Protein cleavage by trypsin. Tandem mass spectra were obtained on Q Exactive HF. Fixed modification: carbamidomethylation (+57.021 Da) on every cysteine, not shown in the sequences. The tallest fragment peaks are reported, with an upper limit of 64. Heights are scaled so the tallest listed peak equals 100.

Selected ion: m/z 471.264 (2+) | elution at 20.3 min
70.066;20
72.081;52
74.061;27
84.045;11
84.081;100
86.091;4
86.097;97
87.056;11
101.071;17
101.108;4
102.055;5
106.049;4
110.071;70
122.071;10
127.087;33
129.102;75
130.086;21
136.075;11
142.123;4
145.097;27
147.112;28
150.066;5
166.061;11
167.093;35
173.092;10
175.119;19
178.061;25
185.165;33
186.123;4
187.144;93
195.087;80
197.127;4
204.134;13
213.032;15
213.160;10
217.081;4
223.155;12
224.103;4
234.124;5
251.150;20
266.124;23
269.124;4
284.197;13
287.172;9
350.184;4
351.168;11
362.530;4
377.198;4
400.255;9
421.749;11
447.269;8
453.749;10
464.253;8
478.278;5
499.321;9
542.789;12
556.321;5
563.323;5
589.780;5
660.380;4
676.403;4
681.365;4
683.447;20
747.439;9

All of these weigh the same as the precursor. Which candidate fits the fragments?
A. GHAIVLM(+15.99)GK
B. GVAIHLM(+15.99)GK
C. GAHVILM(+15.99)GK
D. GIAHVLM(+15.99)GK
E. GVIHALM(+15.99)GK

Choice A, GHAIVLM(+15.99)GK. Matches among the b and y ions: 10 for A, 5 for B, 7 for C, 6 for D and 5 for E.

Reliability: very high, 99%
What each peak is: imm(V) at 72.081 | imm(K-17) at 84.081 | imm(L/I) at 86.097 | imm(K) at 101.108 | imm(H) at 110.071 | y1-18 at 129.102 | y1-17 at 130.086 | y1 at 147.112 | a2 at 167.093 | y2-18 at 186.123 | b2 at 195.087 | y2 at 204.134 | b3 at 266.124 | int. AIV at 284.197 | y3-64 at 287.172 | y3 at 351.168 | y4-64 at 400.255 | y4 at 464.253 | b5 at 478.278 | y5-64 at 499.321 | y5 at 563.323 | y6 at 676.403 | y7-64 at 683.447 | y7 at 747.439